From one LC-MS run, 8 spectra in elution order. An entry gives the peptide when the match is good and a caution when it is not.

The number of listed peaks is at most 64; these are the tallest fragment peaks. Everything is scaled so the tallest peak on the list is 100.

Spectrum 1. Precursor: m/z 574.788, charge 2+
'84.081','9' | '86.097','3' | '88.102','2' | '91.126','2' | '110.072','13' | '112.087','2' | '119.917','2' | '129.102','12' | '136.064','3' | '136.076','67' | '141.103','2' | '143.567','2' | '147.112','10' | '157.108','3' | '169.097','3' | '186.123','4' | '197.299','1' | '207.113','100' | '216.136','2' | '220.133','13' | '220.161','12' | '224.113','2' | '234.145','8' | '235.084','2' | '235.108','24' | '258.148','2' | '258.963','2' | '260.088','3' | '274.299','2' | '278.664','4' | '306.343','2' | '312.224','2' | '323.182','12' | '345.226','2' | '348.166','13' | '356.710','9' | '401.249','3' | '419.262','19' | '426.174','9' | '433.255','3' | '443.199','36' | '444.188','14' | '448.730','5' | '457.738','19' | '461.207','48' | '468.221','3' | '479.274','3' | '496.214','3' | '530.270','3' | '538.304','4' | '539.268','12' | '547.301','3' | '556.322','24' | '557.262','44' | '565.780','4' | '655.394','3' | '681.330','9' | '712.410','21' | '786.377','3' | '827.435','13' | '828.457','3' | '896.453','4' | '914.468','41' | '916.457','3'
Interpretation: AYSDGVHK(+57.02)SK (leaning, 75%)
Measured neutral mass: 1147.561 Da
Annotation:
84.081 → Imm-K-NH3
110.072 → Imm-H
129.102 → y1-H2O
136.076 → Imm-Y
147.112 → y1
207.113 → a2
216.136 → y2-H2O
234.145 → y2
235.108 → b2
260.088 → internal SDG
323.182 → internal HK(+57.02)
356.710 → y6 2+
401.249 → y3-H2O
419.262 → y3
448.730 → y8-H2O 2+
457.738 → y8 2+
479.274 → internal GVHK(+57.02)
530.270 → y9-H2O 2+
538.304 → y4-H2O
539.268 → y9 2+
556.322 → y4
565.780 → prec-H2O 2+
655.394 → y5
712.410 → y6
827.435 → y7
896.453 → y8-H2O
914.468 → y8

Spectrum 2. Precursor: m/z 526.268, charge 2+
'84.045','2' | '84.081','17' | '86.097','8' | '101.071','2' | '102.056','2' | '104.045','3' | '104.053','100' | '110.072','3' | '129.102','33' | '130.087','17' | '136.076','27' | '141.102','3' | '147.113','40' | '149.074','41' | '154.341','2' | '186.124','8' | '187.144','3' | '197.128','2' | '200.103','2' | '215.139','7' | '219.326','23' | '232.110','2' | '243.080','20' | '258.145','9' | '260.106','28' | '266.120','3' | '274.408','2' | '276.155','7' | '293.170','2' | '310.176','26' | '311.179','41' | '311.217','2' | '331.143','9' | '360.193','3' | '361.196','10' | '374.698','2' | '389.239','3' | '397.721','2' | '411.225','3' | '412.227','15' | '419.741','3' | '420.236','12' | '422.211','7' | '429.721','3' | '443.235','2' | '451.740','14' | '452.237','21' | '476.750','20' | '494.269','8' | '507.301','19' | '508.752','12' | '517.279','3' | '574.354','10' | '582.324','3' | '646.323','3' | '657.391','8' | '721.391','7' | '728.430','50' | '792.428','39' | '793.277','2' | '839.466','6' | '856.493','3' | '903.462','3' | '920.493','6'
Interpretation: MQAM(+15.99)K(+57.02)LEK (leaning, 75%)
Measured neutral mass: 1050.521 Da
Annotation:
84.045 → Imm-E-H2O
84.081 → Imm-K-NH3
86.097 → Imm-L/I
101.071 → Imm-Q
102.056 → Imm-E
104.053 → Imm-M
129.102 → y1-H2O
130.087 → y1-NH3
147.113 → y1
200.103 → internal QA
232.110 → a2
243.080 → b2-NH3
258.145 → y2-H2O
260.106 → b2
276.155 → y2
331.143 → b3
361.196 → y5 2+
389.239 → y3
451.740 → y7-H2O 2+
452.237 → y7-NH3 2+
494.269 → prec-CH4SO 2+
517.279 → internal AM(+15.99)K(+57.02)L
574.354 → y4
657.391 → y5-CH4SO
721.391 → y5
728.430 → y6-CH4SO
792.428 → y6
856.493 → y7-CH4SO
903.462 → y7-NH3
920.493 → y7

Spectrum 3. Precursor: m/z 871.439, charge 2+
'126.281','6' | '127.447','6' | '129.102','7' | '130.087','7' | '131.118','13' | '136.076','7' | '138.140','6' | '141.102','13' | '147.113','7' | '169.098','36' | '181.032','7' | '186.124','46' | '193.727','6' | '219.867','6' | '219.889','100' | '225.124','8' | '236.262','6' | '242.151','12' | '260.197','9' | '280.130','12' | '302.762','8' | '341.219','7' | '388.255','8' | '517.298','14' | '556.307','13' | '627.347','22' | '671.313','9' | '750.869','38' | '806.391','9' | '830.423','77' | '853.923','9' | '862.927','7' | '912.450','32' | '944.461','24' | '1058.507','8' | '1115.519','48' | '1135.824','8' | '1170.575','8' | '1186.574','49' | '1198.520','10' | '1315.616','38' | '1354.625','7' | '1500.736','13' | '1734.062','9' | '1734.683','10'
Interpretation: LQK(+57.02)EAGNNPSEEQLK (fairly confident, 90%)
PTMs: carbamidomethylation on K3
Chemical formula: C72H120N22O28
Share of listed intensity explained: 57%
Measured neutral mass: 1740.863 Da
Annotation:
129.102 → y1-H2O
130.087 → y1-NH3
147.113 → y1
225.124 → b2-NH3
242.151 → b2
260.197 → y2
388.255 → y3
517.298 → y4
556.307 → b4
627.347 → b5
750.869 → y13 2+
806.391 → y14-NH3 2+
830.423 → y7
862.927 → prec-NH3 2+
912.450 → b8
944.461 → y8
1058.507 → y9
1115.519 → y10
1186.574 → y11
1315.616 → y12
1354.625 → b12
1500.736 → y13

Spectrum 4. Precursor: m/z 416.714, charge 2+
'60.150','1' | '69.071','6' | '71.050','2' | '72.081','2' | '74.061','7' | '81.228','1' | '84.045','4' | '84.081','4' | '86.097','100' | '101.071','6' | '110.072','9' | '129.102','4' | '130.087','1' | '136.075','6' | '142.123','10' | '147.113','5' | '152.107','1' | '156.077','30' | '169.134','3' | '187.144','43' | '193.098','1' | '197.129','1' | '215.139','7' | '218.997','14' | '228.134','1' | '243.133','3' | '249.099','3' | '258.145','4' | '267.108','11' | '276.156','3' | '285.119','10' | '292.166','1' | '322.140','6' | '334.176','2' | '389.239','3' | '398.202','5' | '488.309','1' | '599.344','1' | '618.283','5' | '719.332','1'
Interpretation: ITGYIEH (confident, 98%)
PTMs: none
Chemical formula: C38H57N9O12
Share of listed intensity explained: 76%
Taxon: Drosophila melanogaster
Measured neutral mass: 831.413 Da
Annotation:
74.061 → Imm-T
84.045 → Imm-E-H2O
86.097 → Imm-L/I
110.072 → Imm-H
136.075 → Imm-Y
156.077 → y1
187.144 → a2
197.129 → b2-H2O
215.139 → b2
243.133 → internal IE
267.108 → y2-H2O
285.119 → y2
322.140 → internal TGY
334.176 → internal GYI
398.202 → y3
618.283 → y5
719.332 → y6

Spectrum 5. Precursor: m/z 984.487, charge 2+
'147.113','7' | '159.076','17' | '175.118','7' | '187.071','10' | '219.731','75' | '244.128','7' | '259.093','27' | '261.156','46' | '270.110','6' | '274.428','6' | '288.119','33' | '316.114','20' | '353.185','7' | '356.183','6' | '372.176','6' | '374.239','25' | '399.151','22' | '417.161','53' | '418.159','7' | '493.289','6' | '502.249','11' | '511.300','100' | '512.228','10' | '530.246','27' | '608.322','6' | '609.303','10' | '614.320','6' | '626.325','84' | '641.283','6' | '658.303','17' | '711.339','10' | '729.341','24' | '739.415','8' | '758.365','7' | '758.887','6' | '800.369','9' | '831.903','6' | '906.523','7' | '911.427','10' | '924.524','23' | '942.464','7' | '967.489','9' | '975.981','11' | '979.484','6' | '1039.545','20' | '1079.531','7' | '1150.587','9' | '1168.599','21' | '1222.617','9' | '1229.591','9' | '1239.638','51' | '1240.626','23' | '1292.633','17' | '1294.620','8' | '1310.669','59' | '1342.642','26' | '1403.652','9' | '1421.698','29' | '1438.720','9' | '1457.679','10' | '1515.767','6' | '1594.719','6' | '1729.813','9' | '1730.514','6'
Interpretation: TGEELQAAEDK(+58.01)INHLNK (leaning, 70%)
Measured neutral mass: 1966.959 Da
Annotation:
147.113 → y1
159.076 → b2
187.071 → internal GE
244.128 → y2-NH3
259.093 → internal EE
261.156 → y2
270.110 → b3-H2O
288.119 → b3
316.114 → internal GEE
372.176 → internal EEL
374.239 → y3
399.151 → b4-H2O
417.161 → b4
493.289 → y4-H2O
502.249 → a5
511.300 → y4
512.228 → b5-H2O
530.246 → b5
608.322 → y5-NH3
641.283 → b6-NH3
658.303 → b6
711.339 → b7-H2O
729.341 → b7
800.369 → b8
911.427 → b16 2+
924.524 → y7
975.981 → prec-NH3 2+
1039.545 → y8
1150.587 → y9-H2O
1168.599 → y9
1222.617 → y10-NH3
1239.638 → y10
1310.669 → y11
1421.698 → y12-NH3
1438.720 → y12
1457.679 → b13
1594.719 → b14

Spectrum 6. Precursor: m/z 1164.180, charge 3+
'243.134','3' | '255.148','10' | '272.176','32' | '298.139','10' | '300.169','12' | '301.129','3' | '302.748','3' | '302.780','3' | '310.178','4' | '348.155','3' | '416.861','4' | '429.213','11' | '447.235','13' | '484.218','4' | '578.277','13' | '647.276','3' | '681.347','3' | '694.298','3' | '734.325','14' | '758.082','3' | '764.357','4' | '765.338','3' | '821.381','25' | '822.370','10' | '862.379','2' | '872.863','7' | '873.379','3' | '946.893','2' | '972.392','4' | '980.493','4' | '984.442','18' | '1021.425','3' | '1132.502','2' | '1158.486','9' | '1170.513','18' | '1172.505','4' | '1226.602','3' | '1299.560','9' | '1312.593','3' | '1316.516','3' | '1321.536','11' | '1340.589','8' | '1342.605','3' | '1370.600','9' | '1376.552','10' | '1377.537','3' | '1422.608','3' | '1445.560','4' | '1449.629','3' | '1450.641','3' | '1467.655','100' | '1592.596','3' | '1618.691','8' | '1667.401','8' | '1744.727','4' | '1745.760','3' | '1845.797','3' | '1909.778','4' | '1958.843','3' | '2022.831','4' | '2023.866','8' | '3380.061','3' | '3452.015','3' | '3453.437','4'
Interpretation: WIEFAPHVNMDYDGSM(+15.99)IPAEWYGWMHYK as its M+1 isotope (fairly confident, 90%); else WIEFAPHVNM(+15.99)DYDGSMIPAEWYGWMHYK as its M+1 isotope (doubtful, 10%)
Same sequence; the site is what is uncertain.
PTMs: oxidation on M16
Chemical formula: C164H217N37O43S3
Share of listed intensity explained: 72%
Taxon: Drosophila melanogaster
Measured neutral mass: 3489.518 Da (M+1 peak)
Annotation (first sequence):
243.134 → internal IE
272.176 → a2
298.139 → internal PAE
300.169 → b2
301.129 → internal HY
310.178 → y2
348.155 → internal EFA
429.213 → b3
447.235 → y3
484.218 → y7-NH3 2+
578.277 → y4
694.298 → internal PHVNMD
734.325 → y11 2+
764.357 → y5
821.381 → y6
872.863 → b15-H2O 2+
873.379 → b15-NH3 2+
946.893 → b16-NH3 2+
980.493 → b8
984.442 → y7
1170.513 → y8
1299.560 → y9
1340.589 → b11
1370.600 → y10
1449.629 → y11-H2O
1450.641 → y11-NH3
1467.655 → y11
1618.691 → b13
1744.727 → b15-H2O
1745.760 → b15-NH3
1845.797 → b16-CH4SO
1909.778 → b16

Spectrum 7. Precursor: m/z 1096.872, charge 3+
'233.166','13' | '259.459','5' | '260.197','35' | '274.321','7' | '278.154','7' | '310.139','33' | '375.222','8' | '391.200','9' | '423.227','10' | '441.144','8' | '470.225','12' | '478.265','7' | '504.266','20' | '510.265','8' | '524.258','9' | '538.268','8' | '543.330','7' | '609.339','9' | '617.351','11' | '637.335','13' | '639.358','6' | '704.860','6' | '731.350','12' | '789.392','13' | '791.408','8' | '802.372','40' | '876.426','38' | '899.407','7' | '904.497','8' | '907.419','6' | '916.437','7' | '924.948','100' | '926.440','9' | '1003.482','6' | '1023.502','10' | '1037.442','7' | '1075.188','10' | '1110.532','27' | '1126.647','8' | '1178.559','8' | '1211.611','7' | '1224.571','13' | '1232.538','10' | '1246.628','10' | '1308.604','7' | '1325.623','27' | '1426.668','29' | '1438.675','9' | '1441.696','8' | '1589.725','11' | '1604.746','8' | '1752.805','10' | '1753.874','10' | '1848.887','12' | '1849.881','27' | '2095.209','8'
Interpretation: LFVGGYPGISDFNAPPDLTTNSFSGDIEDLK as its M+2 isotope (fairly confident, 95%)
PTMs: none
Chemical formula: C149H220N34O50
Share of listed intensity explained: 63%
Measured neutral mass: 3287.594 Da (M+2 peak)
Annotation:
233.166 → a2
260.197 → y2
310.139 → internal PPD
375.222 → y3
423.227 → internal PPDL
470.225 → internal PGISD
504.266 → y4
609.339 → a6
617.351 → y5
637.335 → b6
789.392 → y7
791.408 → b8
876.426 → y8
904.497 → b9
916.437 → y17-NH3 2+
924.948 → y17 2+
1023.502 → y9
1110.532 → y10
1224.571 → y11
1308.604 → y12-NH3
1325.623 → y12
1426.668 → y13
1848.887 → y17
1849.881 → y17 13C

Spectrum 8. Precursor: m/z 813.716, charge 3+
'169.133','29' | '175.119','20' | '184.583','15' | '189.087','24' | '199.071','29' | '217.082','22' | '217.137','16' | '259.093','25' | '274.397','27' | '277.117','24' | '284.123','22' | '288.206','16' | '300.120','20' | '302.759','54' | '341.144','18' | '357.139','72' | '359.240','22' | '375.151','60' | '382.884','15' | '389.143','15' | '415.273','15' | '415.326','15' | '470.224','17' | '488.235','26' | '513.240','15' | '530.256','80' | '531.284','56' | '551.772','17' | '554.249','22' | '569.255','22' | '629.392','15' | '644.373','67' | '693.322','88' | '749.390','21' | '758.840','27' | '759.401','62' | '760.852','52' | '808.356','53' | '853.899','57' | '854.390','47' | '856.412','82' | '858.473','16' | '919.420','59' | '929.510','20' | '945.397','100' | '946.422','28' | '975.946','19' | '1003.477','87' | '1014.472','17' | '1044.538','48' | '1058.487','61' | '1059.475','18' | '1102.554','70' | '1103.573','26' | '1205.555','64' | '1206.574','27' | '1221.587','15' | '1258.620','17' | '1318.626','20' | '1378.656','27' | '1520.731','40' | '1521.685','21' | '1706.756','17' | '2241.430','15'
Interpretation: DTTGILMWSDIFLHDYPNGDK as its M+1 isotope (confident, 99%)
PTMs: none
Chemical formula: C110H160N26O35S
Share of listed intensity explained: 49%
Taxon: Drosophila melanogaster
Measured neutral mass: 2438.126 Da (M+1 peak)
Annotation:
189.087 → a2
199.071 → b2-H2O
217.082 → b2
300.120 → b3-H2O
357.139 → b4-H2O
375.151 → b4
389.143 → internal WSD
470.224 → b5-H2O
488.235 → b5
513.240 → y5-NH3
530.256 → y5
693.322 → y6
760.852 → y13 2+
808.356 → y7
853.899 → y14 2+
919.420 → y15 2+
945.397 → y8
975.946 → y16 2+
1003.477 → b17 2+
1058.487 → y9
1205.555 → y10
1318.626 → y11
1520.731 → y13
1706.756 → y14

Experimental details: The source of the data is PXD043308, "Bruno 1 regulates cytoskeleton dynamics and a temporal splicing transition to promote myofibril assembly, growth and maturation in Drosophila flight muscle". The specimen is from Drosophila melanogaster. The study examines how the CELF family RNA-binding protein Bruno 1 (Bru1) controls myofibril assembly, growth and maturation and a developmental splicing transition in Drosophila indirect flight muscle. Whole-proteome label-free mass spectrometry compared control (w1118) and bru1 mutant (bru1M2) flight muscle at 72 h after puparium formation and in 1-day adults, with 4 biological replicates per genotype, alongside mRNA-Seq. The sample: material: flight muscle. Protease: trypsin. For these measurements the instrument was Q Exactive HF and fragmentation was done by HCD.